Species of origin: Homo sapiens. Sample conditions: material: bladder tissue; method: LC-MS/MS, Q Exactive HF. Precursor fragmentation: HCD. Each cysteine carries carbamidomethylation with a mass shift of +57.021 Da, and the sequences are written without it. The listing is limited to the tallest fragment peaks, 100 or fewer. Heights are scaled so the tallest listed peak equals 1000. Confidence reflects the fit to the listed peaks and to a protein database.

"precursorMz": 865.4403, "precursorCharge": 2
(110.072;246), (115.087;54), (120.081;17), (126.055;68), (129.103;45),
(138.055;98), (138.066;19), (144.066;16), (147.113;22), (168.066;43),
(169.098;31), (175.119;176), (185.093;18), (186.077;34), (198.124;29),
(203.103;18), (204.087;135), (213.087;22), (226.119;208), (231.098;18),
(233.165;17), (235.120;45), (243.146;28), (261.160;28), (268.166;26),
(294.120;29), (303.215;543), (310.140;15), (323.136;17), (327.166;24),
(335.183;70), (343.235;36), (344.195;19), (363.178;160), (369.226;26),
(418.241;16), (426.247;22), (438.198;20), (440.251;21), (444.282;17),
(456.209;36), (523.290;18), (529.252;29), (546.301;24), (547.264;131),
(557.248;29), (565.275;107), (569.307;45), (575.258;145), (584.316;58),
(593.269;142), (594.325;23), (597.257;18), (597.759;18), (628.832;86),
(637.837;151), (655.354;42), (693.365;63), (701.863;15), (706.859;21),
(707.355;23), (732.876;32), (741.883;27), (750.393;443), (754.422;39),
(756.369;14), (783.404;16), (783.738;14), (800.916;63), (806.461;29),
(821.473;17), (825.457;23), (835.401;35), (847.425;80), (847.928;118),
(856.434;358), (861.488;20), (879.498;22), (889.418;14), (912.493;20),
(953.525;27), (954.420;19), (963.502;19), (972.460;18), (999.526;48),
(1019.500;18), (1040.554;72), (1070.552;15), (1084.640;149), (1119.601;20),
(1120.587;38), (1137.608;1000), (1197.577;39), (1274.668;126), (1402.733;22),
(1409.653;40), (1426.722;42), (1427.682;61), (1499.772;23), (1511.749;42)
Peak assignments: imm(H) = 110.072; imm(F) = 120.081; y1 = 175.119; int(PS) = 185.093; int(PQ-CO) = 198.124; a2 = 203.103; b2-H2O = 213.087; int(PQ) = 226.119; b2 = 231.098; int(FL-CO) = 233.165; int(HP) = 235.120; int(FL) = 261.160; y2 = 303.215; b3-H2O = 310.140; int(TPQ) = 327.166; int(PQH) = 363.178; y3 = 418.241; b4-H2O = 438.198; b4 = 456.209; y4 = 546.301; int(PQHPS) = 547.264; a5 = 565.275; y9²⁺ = 569.307; b5-H2O = 575.258; b5 = 593.269; y10-H2O²⁺ = 628.832; y10²⁺ = 637.837; y5 = 693.365; y11²⁺ = 701.863; y12-NH3²⁺ = 741.883; y12²⁺ = 750.393; y13²⁺ = 800.916; y6 = 806.461; p-H2O²⁺ = 856.434; y7 = 953.525; b9-H2O = 1019.500; y8 = 1040.554; y9-H2O = 1119.601; y9-NH3 = 1120.587; y9 = 1137.608; y10 = 1274.668; y11 = 1402.733; b12-H2O = 1409.653; y12 = 1499.772
Assignment: Q[Deamidated]TPQHPSFLFQDKR - 0.99
Mods: deamidation on Q1 | Chemical formula: C78H116N22O23 | Calculated monoisotopic mass: 1728.8584 Da | Bond coverage: 13 of 13 | Protein: Galectin-3-binding protein (LGALS3BP, Q08380) | Residues: 462-475 | Taxon: Homo sapiens | Precursor neutral mass: 1728.866 Da